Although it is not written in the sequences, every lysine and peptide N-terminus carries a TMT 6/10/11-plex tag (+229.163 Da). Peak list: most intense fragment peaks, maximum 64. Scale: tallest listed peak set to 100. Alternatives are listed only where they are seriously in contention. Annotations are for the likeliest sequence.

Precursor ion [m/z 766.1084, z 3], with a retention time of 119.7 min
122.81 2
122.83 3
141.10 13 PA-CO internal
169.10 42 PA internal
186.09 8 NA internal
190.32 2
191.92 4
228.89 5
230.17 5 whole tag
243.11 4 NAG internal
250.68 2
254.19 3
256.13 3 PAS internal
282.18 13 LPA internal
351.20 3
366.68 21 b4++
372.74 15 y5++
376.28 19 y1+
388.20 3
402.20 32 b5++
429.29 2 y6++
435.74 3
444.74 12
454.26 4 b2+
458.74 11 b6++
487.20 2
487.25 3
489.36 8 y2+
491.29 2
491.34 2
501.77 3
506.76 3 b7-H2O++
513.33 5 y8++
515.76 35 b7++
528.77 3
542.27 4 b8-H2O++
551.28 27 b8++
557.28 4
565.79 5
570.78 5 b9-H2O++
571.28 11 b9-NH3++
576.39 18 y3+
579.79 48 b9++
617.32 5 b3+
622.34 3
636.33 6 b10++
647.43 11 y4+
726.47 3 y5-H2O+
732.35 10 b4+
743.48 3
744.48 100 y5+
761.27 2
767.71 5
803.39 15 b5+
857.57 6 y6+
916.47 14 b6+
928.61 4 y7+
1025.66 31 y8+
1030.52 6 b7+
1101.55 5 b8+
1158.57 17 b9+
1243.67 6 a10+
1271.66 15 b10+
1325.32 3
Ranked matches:
#1 SHYDAINAGLPALPASIK, 99%
Modified residues: only the fixed ones
Intensity explained: 88%
Backbone bonds with an ion: 16 of 17
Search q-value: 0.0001
Protein: UDP-N-acetylglucosamine--N-acetylmuramyl-(pentapeptide) pyrophosphoryl-undecaprenol N-acetylglucosamine transferase (murG, A0A7Y7QE10)
Order not shown by the fragments: S1-H2

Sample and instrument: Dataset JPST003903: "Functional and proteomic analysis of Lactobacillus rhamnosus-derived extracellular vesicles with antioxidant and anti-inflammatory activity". Species of origin: Lacticaseibacillus rhamnosus. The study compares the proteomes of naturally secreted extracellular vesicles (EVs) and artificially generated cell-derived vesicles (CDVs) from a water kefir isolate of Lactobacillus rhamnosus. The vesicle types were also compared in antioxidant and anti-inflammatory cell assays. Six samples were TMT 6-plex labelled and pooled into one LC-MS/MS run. Experimental condition: strain: BS-Pro-8 (KCTC 15876BP); material: bacterial vesicles (extracellular vesicles and cell-derived vesicles, pooled); method: TMT 6-plex, nano-LC C18, Orbitrap Exploris 480; tmt channels: extracellular vesicles and cell-derived vesicles. Enzyme used for proteolysis: trypsin. Which fragmentation method? HCD.